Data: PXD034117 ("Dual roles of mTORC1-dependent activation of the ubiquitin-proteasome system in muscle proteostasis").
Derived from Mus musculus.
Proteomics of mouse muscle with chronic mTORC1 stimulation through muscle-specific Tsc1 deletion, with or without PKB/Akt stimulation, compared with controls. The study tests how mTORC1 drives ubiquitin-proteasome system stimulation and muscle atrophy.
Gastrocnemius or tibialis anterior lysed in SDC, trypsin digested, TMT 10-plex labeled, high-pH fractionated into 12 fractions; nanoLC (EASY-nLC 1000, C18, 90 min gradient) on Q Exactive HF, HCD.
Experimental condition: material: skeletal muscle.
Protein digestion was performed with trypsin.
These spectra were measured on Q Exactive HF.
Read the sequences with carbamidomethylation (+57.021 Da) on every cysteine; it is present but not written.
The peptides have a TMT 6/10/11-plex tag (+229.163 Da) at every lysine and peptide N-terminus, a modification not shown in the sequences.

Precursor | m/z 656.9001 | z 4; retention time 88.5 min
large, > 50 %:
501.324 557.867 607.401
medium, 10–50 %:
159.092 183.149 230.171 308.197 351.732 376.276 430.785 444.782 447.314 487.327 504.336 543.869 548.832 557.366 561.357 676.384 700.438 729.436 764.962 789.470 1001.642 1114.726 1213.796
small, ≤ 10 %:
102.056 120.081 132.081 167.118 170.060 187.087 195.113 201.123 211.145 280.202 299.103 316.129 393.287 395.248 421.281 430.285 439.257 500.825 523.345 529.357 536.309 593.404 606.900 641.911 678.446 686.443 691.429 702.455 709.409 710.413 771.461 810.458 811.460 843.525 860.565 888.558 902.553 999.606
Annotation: [(102.056, "immonium E"), (159.092, "immonium W"), (167.118, "internal PP-CO"), (183.149, "internal PI-CO"), (195.113, "internal PP"), (211.145, "internal PI"), (230.171, "intact tag"), (308.197, "internal PPI"), (316.129, "internal WE"), (351.732, "b2 2+"), (376.276, "y1"), (395.248, "b3 2+"), (421.281, "internal PPII"), (430.285, "y2-NH3"), (439.257, "internal PIID"), (444.782, "b4 2+"), (447.314, "y2"), (501.324, "b5 2+"), (504.336, "y3"), (536.309, "internal PPIID"), (548.832, "y9 2+"), (557.867, "b6 2+"), (561.357, "y4"), (607.401, "b7 2+"), (676.384, "y5"), (691.429, "b8-H2O 2+"), (700.438, "b8 2+"), (702.455, "b2"), (764.962, "b9 2+"), (789.470, "y6"), (860.565, "a4"), (888.558, "b4"), (902.553, "y7"), (999.606, "y8"), (1001.642, "b5"), (1114.726, "b6"), (1213.796, "b7")]
Likeliest peptide: KDSVLLVWEPPIIDGGAK [0.99]
Modified residues: only the fixed ones
Formula: C114[13C]12H205N24[15N]3O32
Calculated monoisotopic mass: 2623.5558 Da
Error: +5.9 ppm
Matched intensity: 81%
Another precursor seems to contribute: LSVEALNSLTGEFK (3+, m/z 656.05): y2 523.345, b3 529.357, y4 709.409, b5 729.436, y5 810.458